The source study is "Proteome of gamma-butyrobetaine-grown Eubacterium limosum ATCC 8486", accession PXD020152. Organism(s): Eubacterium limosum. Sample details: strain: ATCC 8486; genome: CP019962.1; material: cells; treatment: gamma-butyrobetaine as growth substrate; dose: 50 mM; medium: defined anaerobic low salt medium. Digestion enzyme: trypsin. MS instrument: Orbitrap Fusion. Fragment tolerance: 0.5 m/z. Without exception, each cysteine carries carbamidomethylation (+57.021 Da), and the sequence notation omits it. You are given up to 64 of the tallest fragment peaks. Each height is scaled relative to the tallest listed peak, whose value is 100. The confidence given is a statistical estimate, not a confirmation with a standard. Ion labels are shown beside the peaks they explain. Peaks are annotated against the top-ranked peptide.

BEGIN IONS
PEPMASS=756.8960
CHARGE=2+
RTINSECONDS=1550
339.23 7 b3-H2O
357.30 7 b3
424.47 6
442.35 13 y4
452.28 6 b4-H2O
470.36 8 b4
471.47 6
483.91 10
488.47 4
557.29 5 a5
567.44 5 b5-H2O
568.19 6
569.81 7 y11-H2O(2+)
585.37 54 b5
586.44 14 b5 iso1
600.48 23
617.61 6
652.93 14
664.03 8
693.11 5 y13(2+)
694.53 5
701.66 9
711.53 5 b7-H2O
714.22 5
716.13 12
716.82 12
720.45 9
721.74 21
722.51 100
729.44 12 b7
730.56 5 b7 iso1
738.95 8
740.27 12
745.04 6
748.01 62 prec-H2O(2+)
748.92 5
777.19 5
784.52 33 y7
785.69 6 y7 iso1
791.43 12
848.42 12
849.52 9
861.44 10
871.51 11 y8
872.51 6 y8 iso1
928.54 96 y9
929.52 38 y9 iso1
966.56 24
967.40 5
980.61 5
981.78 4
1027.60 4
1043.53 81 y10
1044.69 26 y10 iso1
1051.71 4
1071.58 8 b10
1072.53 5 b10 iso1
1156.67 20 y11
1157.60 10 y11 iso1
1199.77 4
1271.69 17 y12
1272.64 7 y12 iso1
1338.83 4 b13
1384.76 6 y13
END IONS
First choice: KLDIN(+0.98)GSPMNPVAR - 0.99
Chemical formula: C64H109N19O21S | Calculated mass: 1511.7766 Da | Mass error: +0.6 ppm | Bonds covered: 9 of 13 | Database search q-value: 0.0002